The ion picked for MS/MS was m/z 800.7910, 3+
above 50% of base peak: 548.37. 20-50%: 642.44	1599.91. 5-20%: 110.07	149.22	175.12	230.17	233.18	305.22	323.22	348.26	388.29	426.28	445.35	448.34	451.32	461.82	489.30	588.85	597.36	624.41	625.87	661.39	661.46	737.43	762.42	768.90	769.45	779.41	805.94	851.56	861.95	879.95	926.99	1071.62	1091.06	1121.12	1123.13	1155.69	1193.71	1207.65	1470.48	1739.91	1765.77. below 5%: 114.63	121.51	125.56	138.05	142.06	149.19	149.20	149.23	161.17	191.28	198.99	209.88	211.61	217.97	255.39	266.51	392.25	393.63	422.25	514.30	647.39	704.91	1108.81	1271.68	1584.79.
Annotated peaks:
m/z 451.32: y1+
m/z 548.37: y2+
m/z 661.46: y3+
m/z 1207.65: y9+
m/z 851.56: b2+
m/z 426.28: b2++
m/z 1193.71: b5+
m/z 597.36: b5++
m/z 625.87: b6++
m/z 661.39: b7++
m/z 704.91: b8++
m/z 762.42: b9++
m/z 805.94: b10++
m/z 1739.91: b11+
m/z 926.99: b12++
m/z 588.85: b5-NH3++
m/z 861.95: b11-NH3++
m/z 305.22: whole tag
Potential peptides:
1. [+304.2071]-K[+304.2071]NVQDGASDSEIPK[+304.2071] - confident, 99%
Elemental formula: C85[13C]21H177N21[15N]6O34 | Mass error: +1.4 ppm | Explained intensity: 45% | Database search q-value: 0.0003 | Protein match: Katanin p60 ATPase-containing subunit A-like 1 (Katnal1, Q8K0T4) | Taxon: Mus musculus | Measured neutral mass: 2399.351 Da

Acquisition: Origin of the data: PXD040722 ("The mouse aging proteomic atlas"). The biological source of the sample is Mus musculus. Experimental condition: strain: C57BL/6J; genotype: wild type; mixed in run: ages 6, 15, 24 and 30 months. The digest was prepared with trypsin. MS used: Orbitrap Fusion Lumos.